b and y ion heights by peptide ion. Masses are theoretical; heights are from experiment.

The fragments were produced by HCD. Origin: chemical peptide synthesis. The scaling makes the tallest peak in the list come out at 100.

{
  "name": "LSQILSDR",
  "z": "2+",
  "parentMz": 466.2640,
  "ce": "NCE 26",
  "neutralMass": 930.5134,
  "mzs": [175.1190, 201.1234, 245.6346, 290.1459, 329.1819, 366.2060, 377.1779, 409.7220, 442.2660, 490.2620, 555.3501, 603.3461, 731.4046, 818.4366],
  "intensities": [9, 26, 6, 6, 28, 18, 54, 8, 15, 100, 2, 88, 54, 52],
  "ion": ["y1", "b2", "y4(2+)", "y2", "b3", "y6(2+)", "y3", "y7(2+)", "b4", "y4", "b5", "y5", "y6", "y7"]
}

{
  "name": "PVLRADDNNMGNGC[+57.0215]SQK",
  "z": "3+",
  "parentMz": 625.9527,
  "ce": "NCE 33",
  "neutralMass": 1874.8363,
  "mzs": [147.1128, 197.1284, 275.1714, 310.2125, 326.6925, 362.2034, 384.2060, 441.2274, 466.3136, 498.2489, 522.2341, 563.7691, 579.2555, 592.2798, 652.3777, 693.2985, 750.3199, 767.4046, 840.3649, 865.3727, 881.4476, 889.8990, 995.4905, 1126.5310],
  "intensities": [14, 15, 6, 1, 2, 16, 9, 15, 4, 30, 7, 4, 26, 1, 8, 19, 100, 24, 12, 2, 42, 7, 50, 2],
  "ion": ["y1", "b2", "y2", "b3", "b6(2+)", "y3", "b7(2+)", "b8(2+)", "b4", "b9(2+)", "y4", "b10(2+)", "y5", "b11(2+)", "b6", "y6", "y7", "b7", "y15(2+)", "b16(2+)", "b8", "y16(2+)", "b9", "b10"]
}

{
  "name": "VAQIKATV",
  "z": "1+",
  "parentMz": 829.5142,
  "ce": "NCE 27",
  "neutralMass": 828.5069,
  "mzs": [171.1128, 299.1714, 412.2554, 418.2660, 531.3501, 540.3504, 611.3875, 659.4086, 712.4352, 730.4457],
  "intensities": [4, 100, 49, 42, 20, 19, 95, 8, 44, 4],
  "ion": ["b2", "b3", "b4", "y4", "y5", "b5", "b6", "y6", "b7", "y7"]
}

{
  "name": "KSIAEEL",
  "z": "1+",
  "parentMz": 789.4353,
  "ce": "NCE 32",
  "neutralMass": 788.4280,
  "mzs": [132.1019, 216.1343, 261.1445, 329.2183, 400.2554, 461.2242, 529.2980, 574.3083, 658.3406],
  "intensities": [9, 20, 18, 70, 80, 11, 97, 14, 100],
  "ion": ["y1", "b2", "y2", "b3", "b4", "y4", "b5", "y5", "b6"]
}

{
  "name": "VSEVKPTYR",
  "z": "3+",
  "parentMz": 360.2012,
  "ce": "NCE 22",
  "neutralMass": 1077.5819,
  "mzs": [187.1077, 268.6450, 316.1503, 332.6925, 382.2267, 446.7480, 490.2640, 536.2827, 664.3777, 763.4461],
  "intensities": [4, 2, 2, 4, 7, 8, 100, 27, 5, 3],
  "ion": ["b2", "y4(2+)", "b3", "y5(2+)", "y6(2+)", "y7(2+)", "y8(2+)", "y4", "y5", "y6"]
}

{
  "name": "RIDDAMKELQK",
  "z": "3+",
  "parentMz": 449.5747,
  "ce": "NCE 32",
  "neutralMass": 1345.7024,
  "mzs": [147.1128, 270.1924, 275.1714, 323.2001, 385.2194, 388.2554, 388.7204, 415.7131, 424.2390, 480.2344, 481.7524, 500.2463, 517.2980, 536.7764, 571.2834, 600.8057, 645.3930, 702.3239, 776.4335, 830.4189, 959.4615, 1072.5455],
  "intensities": [38, 4, 30, 10, 24, 14, 7, 3, 19, 37, 6, 100, 32, 24, 65, 7, 33, 67, 6, 10, 7, 2],
  "ion": ["y1", "b2", "y2", "y5(2+)", "b3", "y3", "y6(2+)", "b7(2+)", "y7(2+)", "b8(2+)", "y8(2+)", "b4", "y4", "b9(2+)", "b5", "b10(2+)", "y5", "b6", "y6", "b7", "b8", "b9"]
}

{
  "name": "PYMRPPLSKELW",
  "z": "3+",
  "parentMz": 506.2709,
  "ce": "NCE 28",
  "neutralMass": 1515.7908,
  "mzs": [205.0972, 261.1234, 274.6361, 318.1812, 323.1625, 371.6889, 428.2309, 485.2738, 535.7944, 548.2650, 563.3244, 575.3188, 600.3157, 628.8446, 656.8577, 662.3508, 710.3763, 775.4349, 855.4545, 942.4866, 969.5404],
  "intensities": [31, 10, 2, 10, 2, 1, 3, 4, 8, 6, 5, 1, 27, 70, 25, 4, 100, 1, 3, 3, 5],
  "ion": ["y1", "b2", "b4(2+)", "y2", "b5(2+)", "b6(2+)", "b7(2+)", "y8(2+)", "b9(2+)", "b4", "y9(2+)", "y4", "b10(2+)", "y10(2+)", "b11(2+)", "y5", "y11(2+)", "y6", "b7", "b8", "y8"]
}

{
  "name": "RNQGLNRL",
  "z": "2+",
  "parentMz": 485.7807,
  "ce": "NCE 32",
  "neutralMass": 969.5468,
  "mzs": [132.1019, 228.6193, 285.1613, 288.2030, 399.2099, 402.2459, 420.2334, 515.3300, 569.3154, 572.3515, 683.3583, 700.4100, 814.4530],
  "intensities": [16, 7, 5, 7, 25, 11, 100, 8, 88, 39, 89, 55, 81],
  "ion": ["y1", "b4(2+)", "b5(2+)", "y2", "b3", "y3", "b7(2+)", "y4", "b5", "y5", "b6", "y6", "y7"]
}

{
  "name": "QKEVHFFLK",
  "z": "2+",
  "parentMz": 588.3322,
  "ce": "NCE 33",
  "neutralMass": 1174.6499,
  "mzs": [147.1128, 257.1608, 260.1969, 385.2032, 386.2034, 407.2653, 485.2718, 515.2795, 524.3029, 554.3337, 622.3307, 691.3926, 769.3992, 790.4610, 919.5036, 1029.5516, 1047.5986],
  "intensities": [100, 3, 51, 6, 10, 35, 4, 6, 18, 55, 4, 62, 3, 29, 63, 7, 7],
  "ion": ["y1", "b2", "y2", "b6(2+)", "b3", "y3", "b4", "b8(2+)", "y8(2+)", "y4", "b5", "y5", "b6", "y6", "y7", "b8", "y8"]
}

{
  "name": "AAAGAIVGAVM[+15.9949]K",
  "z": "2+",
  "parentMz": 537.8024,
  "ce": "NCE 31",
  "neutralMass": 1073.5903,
  "mzs": [143.0815, 147.1128, 214.1186, 271.1401, 294.1482, 342.1772, 393.2166, 455.2613, 464.2537, 466.7653, 521.2752, 554.3297, 620.3436, 733.4277, 804.4648, 861.4863, 928.4921, 932.5234],
  "intensities": [52, 15, 14, 38, 20, 49, 13, 22, 9, 4, 79, 4, 100, 54, 17, 40, 11, 24],
  "ion": ["b2", "y1", "b3", "b4", "y2", "b5", "y3", "b6", "y4", "y10(2+)", "y5", "b7", "y6", "y7", "y8", "y9", "b11", "y10"]
}

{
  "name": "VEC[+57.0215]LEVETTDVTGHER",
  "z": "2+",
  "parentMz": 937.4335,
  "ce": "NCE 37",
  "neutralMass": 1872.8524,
  "mzs": [175.1190, 229.1183, 304.1616, 389.1489, 441.2205, 498.2419, 502.2330, 599.2896, 631.2756, 698.3580, 813.3849, 914.4326, 1015.4803, 1144.5229, 1243.5913, 1372.6339, 1485.7180],
  "intensities": [27, 51, 14, 70, 10, 20, 15, 27, 7, 89, 29, 26, 66, 100, 76, 57, 22],
  "ion": ["y1", "b2", "y2", "b3", "y3", "y4", "b4", "y5", "b5", "y6", "y7", "y8", "y9", "y10", "y11", "y12", "y13"]
}